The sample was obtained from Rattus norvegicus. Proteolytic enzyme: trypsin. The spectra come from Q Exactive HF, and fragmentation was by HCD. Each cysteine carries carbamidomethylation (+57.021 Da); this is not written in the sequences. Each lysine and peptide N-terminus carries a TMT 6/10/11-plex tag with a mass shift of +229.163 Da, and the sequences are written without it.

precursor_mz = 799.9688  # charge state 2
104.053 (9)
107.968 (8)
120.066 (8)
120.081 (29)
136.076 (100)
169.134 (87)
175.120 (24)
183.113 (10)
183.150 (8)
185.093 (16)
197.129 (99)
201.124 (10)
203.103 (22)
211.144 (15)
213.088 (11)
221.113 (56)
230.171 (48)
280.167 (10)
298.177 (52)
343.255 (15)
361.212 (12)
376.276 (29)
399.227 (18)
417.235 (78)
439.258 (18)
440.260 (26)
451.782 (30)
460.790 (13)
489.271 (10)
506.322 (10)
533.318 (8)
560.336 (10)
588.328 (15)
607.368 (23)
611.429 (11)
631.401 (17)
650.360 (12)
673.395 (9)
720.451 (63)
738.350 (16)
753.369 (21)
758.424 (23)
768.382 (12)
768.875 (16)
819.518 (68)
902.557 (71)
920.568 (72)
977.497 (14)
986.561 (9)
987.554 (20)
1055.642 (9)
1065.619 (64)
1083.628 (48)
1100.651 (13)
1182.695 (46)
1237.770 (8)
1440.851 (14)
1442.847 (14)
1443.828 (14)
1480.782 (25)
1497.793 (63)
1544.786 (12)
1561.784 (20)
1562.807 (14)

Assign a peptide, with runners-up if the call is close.
- LYTLVTYVPVTT (confidence 99%)

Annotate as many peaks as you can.
136.076 is imm Y; 197.129 is int(VP); 169.134 is int(VP-CO); 417.235 is y4; 920.568 is b6; 902.557 is b6-H2O; 819.518 is b5; 1065.619 is b7-H2O; 720.451 is b4; 221.113 is y2; 298.177 is int(PVT); 230.171 is intact tag; 1083.628 is b7; 1182.695 is b8; 607.368 is b3; 203.103 is y2-H2O; 399.227 is y4-H2O; 343.255 is b1; 201.124 is int(VT); 506.322 is b2; 280.167 is int(PVT-H2O); 183.113 is int(VT-H2O); 1055.642 is a7; 120.066 is y1